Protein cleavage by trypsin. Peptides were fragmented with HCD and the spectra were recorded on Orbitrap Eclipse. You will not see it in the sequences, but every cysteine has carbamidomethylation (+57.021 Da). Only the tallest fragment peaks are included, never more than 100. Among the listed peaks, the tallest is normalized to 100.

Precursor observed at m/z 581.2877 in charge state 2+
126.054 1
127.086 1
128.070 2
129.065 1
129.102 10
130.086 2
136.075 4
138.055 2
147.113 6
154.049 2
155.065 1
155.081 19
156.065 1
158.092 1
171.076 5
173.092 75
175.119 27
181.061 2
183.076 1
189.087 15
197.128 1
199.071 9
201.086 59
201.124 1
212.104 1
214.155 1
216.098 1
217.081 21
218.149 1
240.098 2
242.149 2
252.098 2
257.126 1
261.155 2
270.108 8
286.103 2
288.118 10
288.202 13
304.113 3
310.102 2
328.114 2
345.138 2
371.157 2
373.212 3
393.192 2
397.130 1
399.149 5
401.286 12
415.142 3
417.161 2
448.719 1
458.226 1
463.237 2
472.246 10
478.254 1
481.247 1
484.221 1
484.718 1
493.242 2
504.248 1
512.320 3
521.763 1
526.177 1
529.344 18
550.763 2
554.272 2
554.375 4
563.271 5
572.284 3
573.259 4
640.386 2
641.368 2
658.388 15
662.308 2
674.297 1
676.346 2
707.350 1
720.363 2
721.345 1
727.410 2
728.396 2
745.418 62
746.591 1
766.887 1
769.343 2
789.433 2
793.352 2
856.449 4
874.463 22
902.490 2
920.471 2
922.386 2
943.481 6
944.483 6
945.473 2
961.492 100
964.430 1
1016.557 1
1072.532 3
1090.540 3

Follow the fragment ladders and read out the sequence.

The precursor at m/z 581.2877 with charge 2+ has a neutral mass of 1160.561 Da.

Here is the y series, read from the C-terminus and starting from water plus a proton (19.018):
y1 175.119: +156.101 = R
y2 288.202: +113.083 = L/I
y3 401.286: +113.084 = L/I
y4 529.344: +128.058 = Q
y5 658.388: +129.044 = E
y6 745.418: +87.030 = S
y7 874.463: +129.045 = E
y8 961.492: +87.029 = S
y9 1090.540: +129.048 = E
Step from the last y ion to MH+: 71.03 = A

Start at 1.007 (a proton) and follow the b series from the N-terminus:
b2 201.086: +200.079 = a gap that fits A + E (order open)
b3 288.118: +87.032 = S
b4 417.161: +129.043 = E

The peptide comes out as AESESEQLIR, calculated mass 1160.567 Da. Caveat: nothing in these steps tells L from I.

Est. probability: 99%
Peak assignments: y1-NH3+ = 158.092, a2+ = 173.092, y1+ = 175.119, b2-H2O+ = 183.076, internal-ES-CO = 189.087, internal-ES-H2O = 199.071, b2+ = 201.086, internal-QL-CO = 214.155, internal-ES = 217.081, internal-QL = 242.149, b3-H2O+ = 270.108, internal-SES-H2O = 286.103, b3+ = 288.118, y2+ = 288.202, internal-SES = 304.113, internal-SEQ = 345.138, y6++ = 373.212, b4-H2O+ = 399.149, y3+ = 401.286, b4+ = 417.161, internal-SEQL = 458.226, y8-H2O++ = 472.246, y8++ = 481.247, y4-NH3+ = 512.320, y4+ = 529.344, prec-H2O++ = 572.284, y5+ = 658.388, y6-H2O+ = 727.410, y6-NH3+ = 728.396, y6+ = 745.418, y7-H2O+ = 856.449, y7+ = 874.463, y8-H2O+ = 943.481, y8-H2O+ isotope = 944.483, y8+ = 961.492, y9-H2O+ = 1072.532, y9+ = 1090.540